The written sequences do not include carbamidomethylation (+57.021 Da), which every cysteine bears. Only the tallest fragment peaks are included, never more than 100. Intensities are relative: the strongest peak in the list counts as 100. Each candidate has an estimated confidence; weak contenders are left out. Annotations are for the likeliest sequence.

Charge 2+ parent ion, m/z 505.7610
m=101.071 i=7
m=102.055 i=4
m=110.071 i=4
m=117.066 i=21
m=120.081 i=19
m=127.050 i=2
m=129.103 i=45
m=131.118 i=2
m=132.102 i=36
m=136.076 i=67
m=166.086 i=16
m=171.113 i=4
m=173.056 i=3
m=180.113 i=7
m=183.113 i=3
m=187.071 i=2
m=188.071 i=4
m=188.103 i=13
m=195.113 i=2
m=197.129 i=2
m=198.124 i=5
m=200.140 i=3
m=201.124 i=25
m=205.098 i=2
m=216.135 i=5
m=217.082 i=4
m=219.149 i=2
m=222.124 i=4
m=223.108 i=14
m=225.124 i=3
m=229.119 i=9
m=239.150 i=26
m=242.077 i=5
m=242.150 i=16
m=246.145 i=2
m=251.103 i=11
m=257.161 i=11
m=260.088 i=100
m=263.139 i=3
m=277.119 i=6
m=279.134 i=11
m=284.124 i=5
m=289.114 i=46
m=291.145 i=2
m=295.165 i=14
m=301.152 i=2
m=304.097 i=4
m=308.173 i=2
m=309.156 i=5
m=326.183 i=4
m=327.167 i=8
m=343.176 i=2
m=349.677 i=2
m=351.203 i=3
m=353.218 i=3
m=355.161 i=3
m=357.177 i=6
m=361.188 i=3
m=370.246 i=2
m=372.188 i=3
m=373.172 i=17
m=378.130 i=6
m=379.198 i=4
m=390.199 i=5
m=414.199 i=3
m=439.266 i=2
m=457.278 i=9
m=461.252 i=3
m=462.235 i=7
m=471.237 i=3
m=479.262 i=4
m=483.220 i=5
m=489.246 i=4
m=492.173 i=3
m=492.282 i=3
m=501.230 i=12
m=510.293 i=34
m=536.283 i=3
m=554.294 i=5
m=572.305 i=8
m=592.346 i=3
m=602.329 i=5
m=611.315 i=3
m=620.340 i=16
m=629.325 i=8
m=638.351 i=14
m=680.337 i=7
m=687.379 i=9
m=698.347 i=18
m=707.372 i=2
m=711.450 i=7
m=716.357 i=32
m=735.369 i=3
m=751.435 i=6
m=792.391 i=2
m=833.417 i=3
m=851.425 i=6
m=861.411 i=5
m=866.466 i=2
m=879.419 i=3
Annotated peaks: y_1+ 132.102 | y_2+ 295.165 | y_4+ 510.293 | y_5+ 638.351 | y_6+ 751.435 | y_7+ 866.466 | b_3+ 260.088 | b_4+ 373.172 | b_5+ 501.230 | b_6+ 629.325 | b_7+ 716.357 | b_8+ 879.419 | y_4-H2O+ 492.282 | y_5-H2O+ 620.340 | b_2-H2O+ 127.050 | b_3-H2O+ 242.077 | b_4-H2O+ 355.161 | b_5-H2O+ 483.220 | b_6-H2O+ 611.315 | b_7-H2O+ 698.347 | b_7-H2O++ 349.677 | b_8-H2O+ 861.411 | a_2+ 117.066 | a_8+ 851.425 | GD internal 173.056 | KS-H2O internal 198.124 | DL-CO internal 201.124 | KS internal 216.135 | SY-CO internal 223.108 | DL internal 229.119 | LQ internal 242.150 | SY internal 251.103 | QK internal 257.161 | DLQ internal 357.177 | KSY-H2O internal 361.188 | LQK internal 370.246 | KSY internal 379.198 | GDLQ internal 414.199 | LQKS internal 457.278 | imm Q 101.071 | imm Y 136.076
Sequences that fit:
1) SGDLQKSYL [0.99]
Modifications: none; Error: -0.6 ppm; Backbone bonds with an ion: 7 of 8; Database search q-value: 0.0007; Taxon: Caenorhabditis elegans; Precursor neutral mass: 1009.507 Da; Residues whose order the peaks leave open: S1-G2

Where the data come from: Source organism: Caenorhabditis elegans. Conditions of this sample: strain: syp-4::ha(ie29); gfp::cosa-1(meIs8); genotype: HA-tagged SYP-4, GFP-tagged COSA-1; material: meiotic nuclei from germline; time: young adult (48 hours after L1); medium: peptone-enriched nematode growth medium with E. coli OP50; treatment: bait: anti-HA antibody (SYP-4::HA); extract: anti-HA immunoprecipitation, in-gel digestion. The peptides come from proteins digested with chymotrypsin.